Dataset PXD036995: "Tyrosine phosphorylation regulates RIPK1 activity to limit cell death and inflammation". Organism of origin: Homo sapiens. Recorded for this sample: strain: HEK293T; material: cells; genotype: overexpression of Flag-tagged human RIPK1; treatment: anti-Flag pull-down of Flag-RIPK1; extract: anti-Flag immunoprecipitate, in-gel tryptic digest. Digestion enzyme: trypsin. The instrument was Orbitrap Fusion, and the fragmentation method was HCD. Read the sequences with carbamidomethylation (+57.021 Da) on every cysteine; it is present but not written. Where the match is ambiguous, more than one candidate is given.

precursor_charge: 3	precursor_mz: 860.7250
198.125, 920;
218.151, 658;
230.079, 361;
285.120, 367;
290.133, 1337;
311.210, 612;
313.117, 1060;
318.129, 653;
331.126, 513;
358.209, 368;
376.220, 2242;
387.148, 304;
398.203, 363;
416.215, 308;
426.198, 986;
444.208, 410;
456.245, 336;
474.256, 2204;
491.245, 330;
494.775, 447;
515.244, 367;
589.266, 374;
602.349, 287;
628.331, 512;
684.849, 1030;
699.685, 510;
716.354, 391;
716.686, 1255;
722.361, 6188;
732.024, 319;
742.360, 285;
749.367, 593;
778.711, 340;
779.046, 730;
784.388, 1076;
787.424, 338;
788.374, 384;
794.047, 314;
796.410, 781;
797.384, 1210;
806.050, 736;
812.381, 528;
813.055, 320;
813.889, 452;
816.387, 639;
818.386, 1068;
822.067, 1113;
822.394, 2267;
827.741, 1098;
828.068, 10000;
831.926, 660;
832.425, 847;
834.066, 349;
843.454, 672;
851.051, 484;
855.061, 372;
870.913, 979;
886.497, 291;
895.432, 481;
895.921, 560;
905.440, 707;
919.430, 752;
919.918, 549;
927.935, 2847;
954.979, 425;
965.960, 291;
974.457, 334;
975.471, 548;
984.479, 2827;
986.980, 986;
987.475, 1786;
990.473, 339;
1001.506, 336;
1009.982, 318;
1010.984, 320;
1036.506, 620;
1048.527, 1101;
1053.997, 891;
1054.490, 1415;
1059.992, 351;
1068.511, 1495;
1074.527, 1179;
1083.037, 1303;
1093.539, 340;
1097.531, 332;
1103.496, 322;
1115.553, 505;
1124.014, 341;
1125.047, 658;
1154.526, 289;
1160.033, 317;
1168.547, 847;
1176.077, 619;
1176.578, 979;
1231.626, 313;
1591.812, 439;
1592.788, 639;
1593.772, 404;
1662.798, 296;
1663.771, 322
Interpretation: MWS[+79.9663]KLNNEEHNELREVDGTAK
Probability: 0.98
Modified residues: phosphorylation on S3
Monoisotopic mass: 2579.1476 Da
Intensity explained: 41%
Backbone bonds with an ion: 13 of 20
Protein: Receptor-interacting serine/threonine-protein kinase 1 (RIPK1, Q13546)
Protein positions: 164-184
Taxon: Homo sapiens
Assignments:
m/z 218.15: y2
m/z 376.22: y4
m/z 491.25: y5
m/z 494.78: y9++
m/z 1231.63: y11
m/z 684.85: y12++
m/z 749.37: y13++
m/z 813.89: y14++
m/z 870.91: y15++
m/z 927.94: y16++
m/z 984.48: y17++
m/z 1048.53: y18++
m/z 318.13: b2
m/z 358.21: y4-H2O
m/z 919.43: y16-NH3++
m/z 975.47: y17-H2O++
m/z 1083.04: y19-H3PO4++
m/z 1176.08: y20-H3PO4++
m/z 387.15: b3-H3PO4
m/z 515.24: b4-H3PO4
m/z 628.33: b5-H3PO4
m/z 742.36: b6-H3PO4
m/z 1054.00: b17-H3PO4++
m/z 1168.55: b20-H3PO4++
m/z 290.13: a2
m/z 828.07: p-H3PO4+++
m/z 855.06: p-NH3+++
m/z 1054.49: b17-H3PO4++ iso1
m/z 1176.58: y20-H3PO4++ iso1